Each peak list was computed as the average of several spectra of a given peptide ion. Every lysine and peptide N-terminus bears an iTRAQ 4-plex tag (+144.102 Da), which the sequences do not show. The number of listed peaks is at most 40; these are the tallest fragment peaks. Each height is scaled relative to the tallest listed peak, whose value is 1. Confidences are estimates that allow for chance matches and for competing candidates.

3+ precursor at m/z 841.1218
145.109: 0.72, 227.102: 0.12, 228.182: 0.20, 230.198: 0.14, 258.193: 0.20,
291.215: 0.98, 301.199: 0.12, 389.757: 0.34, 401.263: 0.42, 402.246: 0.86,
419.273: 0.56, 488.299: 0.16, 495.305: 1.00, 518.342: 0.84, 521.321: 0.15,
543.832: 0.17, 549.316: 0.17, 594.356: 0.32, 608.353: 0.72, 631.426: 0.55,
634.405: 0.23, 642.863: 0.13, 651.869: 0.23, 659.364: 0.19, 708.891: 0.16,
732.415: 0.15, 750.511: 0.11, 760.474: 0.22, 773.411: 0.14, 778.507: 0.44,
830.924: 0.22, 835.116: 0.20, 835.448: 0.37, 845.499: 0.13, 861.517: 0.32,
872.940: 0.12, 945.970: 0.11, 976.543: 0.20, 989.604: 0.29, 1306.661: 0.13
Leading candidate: LFTKPNPESNEDTELVQK
Conf.: 99%
Alternatives: none found
Modified residues: only the fixed ones | Formula: C103[13C]9H181N26[15N]3O36 | Theoretical neutral mass: 2520.3437 Da | Matched intensity: 88% | Residues whose order the peaks leave open: F2-K4, P5-N6
Fragment matches:
145.109 → tag ion
227.102 → int PE
230.198 → a1
258.193 → b1
291.215 → y1
389.757 → b4++
401.263 → y2-H2O
402.246 → y2-NH3
419.273 → y2
488.299 → b3-H2O
495.305 → b6++
518.342 → y3
521.321 → int FTK
543.832 → b7++
608.353 → b8++
631.426 → y4
642.863 → b9-H2O++
651.869 → b9++
708.891 → b10++
750.511 → a4
760.474 → y5
773.411 → b11++
778.507 → b4
830.924 → b12++
835.116 → p-H2O+++
835.448 → p-NH3+++
861.517 → y6
872.940 → b13-NH3++
945.970 → b14++
976.543 → y7
989.604 → b6
1306.661 → y10

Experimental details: The sample was obtained from Plasmodium falciparum. Precursors were fragmented using HCD.